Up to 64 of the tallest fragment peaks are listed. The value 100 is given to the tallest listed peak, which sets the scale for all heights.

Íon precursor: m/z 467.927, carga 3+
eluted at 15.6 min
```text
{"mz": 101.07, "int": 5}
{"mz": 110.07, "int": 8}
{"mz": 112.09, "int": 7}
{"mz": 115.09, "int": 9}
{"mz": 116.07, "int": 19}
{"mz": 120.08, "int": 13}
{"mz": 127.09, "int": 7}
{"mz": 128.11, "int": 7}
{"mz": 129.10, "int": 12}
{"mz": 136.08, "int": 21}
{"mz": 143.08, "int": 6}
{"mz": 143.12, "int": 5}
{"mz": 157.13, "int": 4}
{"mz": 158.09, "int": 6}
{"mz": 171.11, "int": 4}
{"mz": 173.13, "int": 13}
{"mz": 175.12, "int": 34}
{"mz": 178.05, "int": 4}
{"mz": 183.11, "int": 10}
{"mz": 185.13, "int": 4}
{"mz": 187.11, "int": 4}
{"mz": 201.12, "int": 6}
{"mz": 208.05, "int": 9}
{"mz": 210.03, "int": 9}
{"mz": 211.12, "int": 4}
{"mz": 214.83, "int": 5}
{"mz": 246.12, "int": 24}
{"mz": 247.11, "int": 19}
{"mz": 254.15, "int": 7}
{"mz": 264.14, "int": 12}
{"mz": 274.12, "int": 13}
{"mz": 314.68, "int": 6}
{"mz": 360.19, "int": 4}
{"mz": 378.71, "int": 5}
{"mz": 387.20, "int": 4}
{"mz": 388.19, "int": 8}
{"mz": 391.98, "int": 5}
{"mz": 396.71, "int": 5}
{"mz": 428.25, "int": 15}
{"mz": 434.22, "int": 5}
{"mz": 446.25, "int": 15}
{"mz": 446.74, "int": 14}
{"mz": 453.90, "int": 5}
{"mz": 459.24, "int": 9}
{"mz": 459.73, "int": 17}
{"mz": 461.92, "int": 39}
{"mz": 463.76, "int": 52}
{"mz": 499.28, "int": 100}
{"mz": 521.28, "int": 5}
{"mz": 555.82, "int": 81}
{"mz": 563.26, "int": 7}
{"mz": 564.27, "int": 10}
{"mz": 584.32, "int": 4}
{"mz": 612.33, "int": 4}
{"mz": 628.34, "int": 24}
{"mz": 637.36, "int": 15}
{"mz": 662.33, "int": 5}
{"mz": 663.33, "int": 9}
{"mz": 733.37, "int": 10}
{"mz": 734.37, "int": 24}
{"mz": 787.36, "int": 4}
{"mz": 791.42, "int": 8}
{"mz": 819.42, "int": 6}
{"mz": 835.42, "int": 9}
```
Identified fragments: 175.12 (y1 +R); 628.34 (y6); 314.68 (y6(2+)); 428.25 (y8(2+) +AR); 463.76 (y9(2+) +A); 499.28 (y10(2+) +A); 555.82 (y11(2+) +L); 637.36 (y12(2+) +Y); 158.09 (y1-17); 274.12 (b2-18); 387.20 (b3-18); 388.19 (b3-17); 378.71 (b7-18(2+)); 521.28 (b10-18(2+)); 101.07 (a1); 264.14 (a2); 461.92 (precursor-18(3+)); 115.09 (int AA-28); 143.08 (int AA); 157.13 (int LA-28); 185.13 (int LA); 112.09 (imm R-17); 136.08 (imm Y)
Ranked matches: {"QYLAAARPTSPAR": "99%"}
Modified residues: none; Elemental formula: C61H100N20O18; Matched intensity: 56%; Cleavages seen: 7 of 12; From protein: CRISPR-associated protein (NITINOP_1045, A0A0S4KUF1); Residues: 703-715

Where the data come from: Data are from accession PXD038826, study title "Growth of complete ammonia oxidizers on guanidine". Sampled organism(s): Candidatus Nitrospira inopinata. Proteins were subjected to digestion with trypsin. Setup: Q Exactive HF, HCD.